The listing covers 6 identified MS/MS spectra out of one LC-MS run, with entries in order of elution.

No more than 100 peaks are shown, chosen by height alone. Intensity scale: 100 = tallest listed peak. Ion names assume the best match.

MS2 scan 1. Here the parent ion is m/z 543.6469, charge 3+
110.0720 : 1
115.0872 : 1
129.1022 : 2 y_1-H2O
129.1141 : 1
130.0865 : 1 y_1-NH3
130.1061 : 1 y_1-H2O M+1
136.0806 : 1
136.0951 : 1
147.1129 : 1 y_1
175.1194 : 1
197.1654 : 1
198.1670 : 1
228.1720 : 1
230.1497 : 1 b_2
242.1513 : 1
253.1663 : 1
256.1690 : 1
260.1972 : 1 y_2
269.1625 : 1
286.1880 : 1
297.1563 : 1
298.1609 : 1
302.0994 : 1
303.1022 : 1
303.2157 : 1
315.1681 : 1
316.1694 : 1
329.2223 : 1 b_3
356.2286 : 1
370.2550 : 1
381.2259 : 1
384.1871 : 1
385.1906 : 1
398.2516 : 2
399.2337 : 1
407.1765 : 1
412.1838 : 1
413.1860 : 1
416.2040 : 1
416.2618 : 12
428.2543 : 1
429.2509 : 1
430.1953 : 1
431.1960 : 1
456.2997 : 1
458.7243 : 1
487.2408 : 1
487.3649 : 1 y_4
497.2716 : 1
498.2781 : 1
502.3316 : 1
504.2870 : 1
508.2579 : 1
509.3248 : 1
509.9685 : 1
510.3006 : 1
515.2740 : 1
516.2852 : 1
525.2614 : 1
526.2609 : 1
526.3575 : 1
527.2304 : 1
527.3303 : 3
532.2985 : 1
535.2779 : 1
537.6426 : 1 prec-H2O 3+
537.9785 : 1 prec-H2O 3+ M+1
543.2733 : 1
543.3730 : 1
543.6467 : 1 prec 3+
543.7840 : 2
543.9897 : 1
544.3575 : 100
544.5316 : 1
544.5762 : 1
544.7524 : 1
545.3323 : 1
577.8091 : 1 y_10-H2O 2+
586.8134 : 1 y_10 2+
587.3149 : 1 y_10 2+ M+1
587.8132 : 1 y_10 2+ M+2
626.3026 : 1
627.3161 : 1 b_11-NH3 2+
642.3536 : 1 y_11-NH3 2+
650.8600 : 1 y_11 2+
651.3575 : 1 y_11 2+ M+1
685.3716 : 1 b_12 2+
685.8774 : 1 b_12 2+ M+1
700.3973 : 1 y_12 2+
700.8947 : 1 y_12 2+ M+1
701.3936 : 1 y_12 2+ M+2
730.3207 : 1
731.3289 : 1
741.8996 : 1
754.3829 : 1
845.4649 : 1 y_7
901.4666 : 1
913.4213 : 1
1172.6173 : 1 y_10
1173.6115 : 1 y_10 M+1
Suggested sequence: TKVKPTEDENKVLK (90%)

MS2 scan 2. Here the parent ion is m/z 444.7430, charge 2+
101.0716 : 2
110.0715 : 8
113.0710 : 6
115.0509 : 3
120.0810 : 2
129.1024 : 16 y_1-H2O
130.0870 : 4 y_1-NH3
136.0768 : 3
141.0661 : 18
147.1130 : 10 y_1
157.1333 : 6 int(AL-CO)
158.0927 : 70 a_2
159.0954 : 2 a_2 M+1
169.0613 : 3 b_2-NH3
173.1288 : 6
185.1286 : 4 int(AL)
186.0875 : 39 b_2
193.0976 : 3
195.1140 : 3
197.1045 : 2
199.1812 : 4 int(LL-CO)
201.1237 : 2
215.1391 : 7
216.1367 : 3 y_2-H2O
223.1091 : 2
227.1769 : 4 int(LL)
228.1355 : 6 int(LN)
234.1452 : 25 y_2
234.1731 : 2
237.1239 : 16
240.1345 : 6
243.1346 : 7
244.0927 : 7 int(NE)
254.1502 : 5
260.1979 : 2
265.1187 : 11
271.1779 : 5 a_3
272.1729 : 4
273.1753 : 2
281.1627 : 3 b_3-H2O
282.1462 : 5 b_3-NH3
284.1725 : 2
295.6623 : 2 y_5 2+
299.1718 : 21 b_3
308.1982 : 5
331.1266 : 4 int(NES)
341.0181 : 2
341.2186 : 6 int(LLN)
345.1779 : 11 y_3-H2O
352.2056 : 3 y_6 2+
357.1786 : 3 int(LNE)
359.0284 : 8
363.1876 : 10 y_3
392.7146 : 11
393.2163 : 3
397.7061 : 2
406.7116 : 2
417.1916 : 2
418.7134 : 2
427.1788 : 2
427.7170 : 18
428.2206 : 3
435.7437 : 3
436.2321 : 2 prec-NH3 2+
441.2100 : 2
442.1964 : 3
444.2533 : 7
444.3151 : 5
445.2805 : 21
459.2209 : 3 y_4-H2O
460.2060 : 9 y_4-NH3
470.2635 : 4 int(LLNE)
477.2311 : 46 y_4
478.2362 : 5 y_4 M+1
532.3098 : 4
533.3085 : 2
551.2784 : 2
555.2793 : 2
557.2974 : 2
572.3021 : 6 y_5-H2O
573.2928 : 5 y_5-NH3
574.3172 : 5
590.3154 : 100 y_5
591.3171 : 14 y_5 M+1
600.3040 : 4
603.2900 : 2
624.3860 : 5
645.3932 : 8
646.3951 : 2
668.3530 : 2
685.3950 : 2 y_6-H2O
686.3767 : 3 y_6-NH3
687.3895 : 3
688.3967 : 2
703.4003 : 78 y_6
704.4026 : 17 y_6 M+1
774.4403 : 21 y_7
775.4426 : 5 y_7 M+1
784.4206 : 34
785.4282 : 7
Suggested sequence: NALLNESK (99%)

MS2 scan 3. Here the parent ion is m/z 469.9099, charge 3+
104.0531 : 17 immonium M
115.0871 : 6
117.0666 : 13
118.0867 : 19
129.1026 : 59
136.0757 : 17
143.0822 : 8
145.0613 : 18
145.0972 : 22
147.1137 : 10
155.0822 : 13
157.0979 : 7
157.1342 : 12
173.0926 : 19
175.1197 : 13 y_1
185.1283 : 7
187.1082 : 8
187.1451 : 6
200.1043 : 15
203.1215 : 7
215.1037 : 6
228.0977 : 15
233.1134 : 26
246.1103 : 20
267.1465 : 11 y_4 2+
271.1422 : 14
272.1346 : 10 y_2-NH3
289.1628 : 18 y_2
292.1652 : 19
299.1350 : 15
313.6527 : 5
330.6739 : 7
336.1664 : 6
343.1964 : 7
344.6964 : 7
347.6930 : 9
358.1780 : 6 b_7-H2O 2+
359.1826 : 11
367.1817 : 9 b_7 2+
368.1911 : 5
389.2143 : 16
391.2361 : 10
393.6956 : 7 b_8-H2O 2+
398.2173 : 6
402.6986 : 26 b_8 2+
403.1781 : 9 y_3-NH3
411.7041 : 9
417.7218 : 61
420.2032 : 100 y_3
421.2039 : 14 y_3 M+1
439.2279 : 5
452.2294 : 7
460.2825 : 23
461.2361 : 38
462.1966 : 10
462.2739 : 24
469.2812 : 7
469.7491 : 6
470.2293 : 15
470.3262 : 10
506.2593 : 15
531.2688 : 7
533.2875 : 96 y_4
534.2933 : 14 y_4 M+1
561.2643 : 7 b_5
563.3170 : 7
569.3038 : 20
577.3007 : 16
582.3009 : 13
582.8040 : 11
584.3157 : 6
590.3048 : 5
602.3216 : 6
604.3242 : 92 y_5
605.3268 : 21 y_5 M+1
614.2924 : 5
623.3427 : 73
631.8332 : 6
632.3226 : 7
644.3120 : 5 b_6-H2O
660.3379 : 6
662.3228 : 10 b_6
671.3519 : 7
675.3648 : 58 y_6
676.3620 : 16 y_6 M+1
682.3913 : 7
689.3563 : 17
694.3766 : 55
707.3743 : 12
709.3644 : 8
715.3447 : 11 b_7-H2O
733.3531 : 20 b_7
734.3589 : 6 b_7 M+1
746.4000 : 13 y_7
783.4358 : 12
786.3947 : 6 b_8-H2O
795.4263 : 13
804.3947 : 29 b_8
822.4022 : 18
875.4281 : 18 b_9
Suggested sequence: MKEATTAAALMNR (98%)

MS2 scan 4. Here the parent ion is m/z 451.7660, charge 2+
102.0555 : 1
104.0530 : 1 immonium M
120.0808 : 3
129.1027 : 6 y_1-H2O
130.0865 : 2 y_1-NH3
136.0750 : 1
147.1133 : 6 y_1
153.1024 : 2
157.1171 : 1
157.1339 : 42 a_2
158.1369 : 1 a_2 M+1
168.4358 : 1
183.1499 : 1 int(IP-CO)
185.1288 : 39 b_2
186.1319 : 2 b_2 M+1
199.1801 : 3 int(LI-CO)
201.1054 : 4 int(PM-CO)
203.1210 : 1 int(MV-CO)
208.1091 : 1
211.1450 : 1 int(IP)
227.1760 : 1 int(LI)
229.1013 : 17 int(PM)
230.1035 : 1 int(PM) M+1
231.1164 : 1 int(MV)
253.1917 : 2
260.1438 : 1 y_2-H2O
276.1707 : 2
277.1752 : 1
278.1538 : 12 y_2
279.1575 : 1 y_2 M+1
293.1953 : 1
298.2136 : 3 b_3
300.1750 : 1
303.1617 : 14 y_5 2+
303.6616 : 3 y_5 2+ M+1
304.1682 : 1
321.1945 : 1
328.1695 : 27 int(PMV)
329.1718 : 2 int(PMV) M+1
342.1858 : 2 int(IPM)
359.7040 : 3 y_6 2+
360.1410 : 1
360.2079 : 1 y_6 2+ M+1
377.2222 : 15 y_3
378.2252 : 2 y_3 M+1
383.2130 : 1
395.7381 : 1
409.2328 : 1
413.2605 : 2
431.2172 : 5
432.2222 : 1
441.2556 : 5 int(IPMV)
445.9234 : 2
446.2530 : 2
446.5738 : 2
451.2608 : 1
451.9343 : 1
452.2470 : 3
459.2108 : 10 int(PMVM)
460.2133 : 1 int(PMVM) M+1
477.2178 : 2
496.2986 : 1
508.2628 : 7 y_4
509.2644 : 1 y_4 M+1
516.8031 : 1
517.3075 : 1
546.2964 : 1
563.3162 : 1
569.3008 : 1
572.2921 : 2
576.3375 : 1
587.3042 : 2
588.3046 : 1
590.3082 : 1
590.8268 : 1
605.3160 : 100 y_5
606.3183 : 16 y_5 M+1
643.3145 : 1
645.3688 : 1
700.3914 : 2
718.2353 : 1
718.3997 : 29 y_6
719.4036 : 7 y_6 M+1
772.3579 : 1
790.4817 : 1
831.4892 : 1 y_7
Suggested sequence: ALIPMVMK (99%)

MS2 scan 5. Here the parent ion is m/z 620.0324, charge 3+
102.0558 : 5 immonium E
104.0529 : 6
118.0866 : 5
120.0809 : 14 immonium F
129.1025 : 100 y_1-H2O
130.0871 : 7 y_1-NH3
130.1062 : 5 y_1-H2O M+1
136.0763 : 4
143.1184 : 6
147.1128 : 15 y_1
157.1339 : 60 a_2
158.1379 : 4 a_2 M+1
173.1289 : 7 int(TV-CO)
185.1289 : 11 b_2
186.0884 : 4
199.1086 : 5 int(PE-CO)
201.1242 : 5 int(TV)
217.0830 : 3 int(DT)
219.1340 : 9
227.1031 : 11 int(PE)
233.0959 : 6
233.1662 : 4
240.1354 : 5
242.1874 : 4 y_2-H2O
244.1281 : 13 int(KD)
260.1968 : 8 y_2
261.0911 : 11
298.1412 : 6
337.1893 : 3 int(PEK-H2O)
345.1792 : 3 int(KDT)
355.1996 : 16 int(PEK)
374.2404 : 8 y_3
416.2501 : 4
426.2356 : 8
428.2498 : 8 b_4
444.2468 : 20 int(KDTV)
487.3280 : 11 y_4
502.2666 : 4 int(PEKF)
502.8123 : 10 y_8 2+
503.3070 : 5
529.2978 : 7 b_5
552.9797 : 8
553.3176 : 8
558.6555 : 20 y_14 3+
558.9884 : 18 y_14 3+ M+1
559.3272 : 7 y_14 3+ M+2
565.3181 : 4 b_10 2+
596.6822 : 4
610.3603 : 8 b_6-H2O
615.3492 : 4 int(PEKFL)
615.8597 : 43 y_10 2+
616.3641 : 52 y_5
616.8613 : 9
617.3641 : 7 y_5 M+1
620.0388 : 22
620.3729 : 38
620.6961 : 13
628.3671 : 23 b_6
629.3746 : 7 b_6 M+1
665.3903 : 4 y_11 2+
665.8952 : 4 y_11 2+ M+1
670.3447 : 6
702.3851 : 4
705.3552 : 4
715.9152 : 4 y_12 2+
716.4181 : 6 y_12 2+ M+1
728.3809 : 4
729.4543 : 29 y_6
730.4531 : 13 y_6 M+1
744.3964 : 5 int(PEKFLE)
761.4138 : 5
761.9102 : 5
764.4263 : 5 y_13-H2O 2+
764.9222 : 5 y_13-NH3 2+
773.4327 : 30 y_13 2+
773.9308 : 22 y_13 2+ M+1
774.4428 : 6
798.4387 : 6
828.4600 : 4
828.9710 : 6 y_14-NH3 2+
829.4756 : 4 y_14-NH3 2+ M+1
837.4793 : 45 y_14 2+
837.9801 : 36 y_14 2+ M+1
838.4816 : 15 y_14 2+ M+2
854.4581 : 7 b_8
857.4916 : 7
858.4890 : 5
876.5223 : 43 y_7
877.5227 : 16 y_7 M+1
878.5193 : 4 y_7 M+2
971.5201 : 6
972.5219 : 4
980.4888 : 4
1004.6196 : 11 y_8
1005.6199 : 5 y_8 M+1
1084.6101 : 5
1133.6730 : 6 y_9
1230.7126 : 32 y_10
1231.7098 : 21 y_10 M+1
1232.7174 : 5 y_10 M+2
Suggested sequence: AIKDTVPEKFLELNLK (99%)

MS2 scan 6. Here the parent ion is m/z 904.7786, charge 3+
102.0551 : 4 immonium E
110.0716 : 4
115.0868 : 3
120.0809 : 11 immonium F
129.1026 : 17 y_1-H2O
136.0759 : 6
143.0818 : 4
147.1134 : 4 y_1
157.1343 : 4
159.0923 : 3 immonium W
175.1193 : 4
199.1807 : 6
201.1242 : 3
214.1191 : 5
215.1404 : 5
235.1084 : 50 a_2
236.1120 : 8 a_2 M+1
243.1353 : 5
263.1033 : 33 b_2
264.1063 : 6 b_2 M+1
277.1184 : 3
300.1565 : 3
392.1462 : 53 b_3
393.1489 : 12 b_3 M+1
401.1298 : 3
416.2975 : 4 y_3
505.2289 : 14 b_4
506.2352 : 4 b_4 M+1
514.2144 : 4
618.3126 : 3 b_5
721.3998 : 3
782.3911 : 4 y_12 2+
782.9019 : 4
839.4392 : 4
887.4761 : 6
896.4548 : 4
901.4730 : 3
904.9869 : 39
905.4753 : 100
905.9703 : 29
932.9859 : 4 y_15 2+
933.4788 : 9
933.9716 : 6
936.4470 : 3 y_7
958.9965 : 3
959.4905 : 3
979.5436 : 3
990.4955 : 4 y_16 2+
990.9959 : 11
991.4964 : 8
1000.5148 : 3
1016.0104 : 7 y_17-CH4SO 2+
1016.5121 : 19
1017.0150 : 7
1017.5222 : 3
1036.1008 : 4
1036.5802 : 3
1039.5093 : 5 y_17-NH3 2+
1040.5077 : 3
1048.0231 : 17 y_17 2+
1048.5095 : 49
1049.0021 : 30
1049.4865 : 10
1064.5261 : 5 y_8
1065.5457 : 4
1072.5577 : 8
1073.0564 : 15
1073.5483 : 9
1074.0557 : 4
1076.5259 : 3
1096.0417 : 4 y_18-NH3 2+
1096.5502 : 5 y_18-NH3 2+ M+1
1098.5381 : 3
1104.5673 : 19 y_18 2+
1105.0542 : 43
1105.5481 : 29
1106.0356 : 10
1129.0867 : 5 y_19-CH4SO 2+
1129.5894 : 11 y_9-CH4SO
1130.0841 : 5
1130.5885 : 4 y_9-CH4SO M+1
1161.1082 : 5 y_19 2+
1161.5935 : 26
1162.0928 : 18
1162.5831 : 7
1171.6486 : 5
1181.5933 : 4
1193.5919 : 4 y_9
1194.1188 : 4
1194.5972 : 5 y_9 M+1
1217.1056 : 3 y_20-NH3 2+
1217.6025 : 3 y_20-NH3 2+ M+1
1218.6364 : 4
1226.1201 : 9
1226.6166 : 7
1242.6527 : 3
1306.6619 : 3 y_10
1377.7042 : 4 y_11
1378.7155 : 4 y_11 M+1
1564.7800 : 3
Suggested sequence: DFELIDDSTLWALEKEM(+15.99)EDRLK (99%)

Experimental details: Organisms in this study: Nitratidesulfovibrio vulgaris str. Hildenborough and Methanococcus maripaludis S2. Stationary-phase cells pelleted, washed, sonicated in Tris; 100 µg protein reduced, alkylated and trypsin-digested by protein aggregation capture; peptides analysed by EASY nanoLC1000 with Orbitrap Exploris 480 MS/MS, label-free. Conditions of this sample: treatment: monoculture; material: whole cells; medium: CCMA medium, anaerobic, 37 °C; time: stationary phase. The protease here was trypsin. Note that the data were acquired on Orbitrap Exploris 480 with HCD fragmentation.